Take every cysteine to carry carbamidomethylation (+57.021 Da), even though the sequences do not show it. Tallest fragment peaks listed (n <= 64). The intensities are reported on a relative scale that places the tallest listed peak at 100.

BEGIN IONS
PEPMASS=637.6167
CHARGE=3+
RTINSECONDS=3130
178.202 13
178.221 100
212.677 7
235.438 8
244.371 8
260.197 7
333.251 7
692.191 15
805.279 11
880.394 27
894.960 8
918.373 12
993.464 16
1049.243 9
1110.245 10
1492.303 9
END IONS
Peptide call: CPCNCLLICK[GG]DTSR, 90%
Mods: a diglycine remnant of ubiquitin on K10
Molecular formula: C74H127N25O26S4
Calculated monoisotopic mass: 1909.8267 Da
Mass error: +0.8 ppm
Share of listed intensity explained: 30%
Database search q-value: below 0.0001
Source protein: Type 2 phosphatidylinositol 4,5-bisphosphate 4-phosphatase (PIP4P2, Q8N4L2)
Position in protein: 99-112
Protein's organism: Homo sapiens
Stretches of unproven order: C1-C5, C9-R14
Fragment ions: b5 = 692.19 | b6 = 805.28 | y6 = 880.39 | b7 = 918.37 | y7 = 993.46

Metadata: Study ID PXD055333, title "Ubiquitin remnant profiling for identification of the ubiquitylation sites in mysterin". The sample was prepared from Homo sapiens. Recorded for this sample: strain: HEK293T; material: cells; genotype: mysterin RING finger mutant (H4014N) overexpression; extract: K-ε-GG ubiquitin remnant peptide enrichment. Digestion protease: trypsin. Spectra were recorded on Orbitrap Fusion Lumos using HCD fragmentation.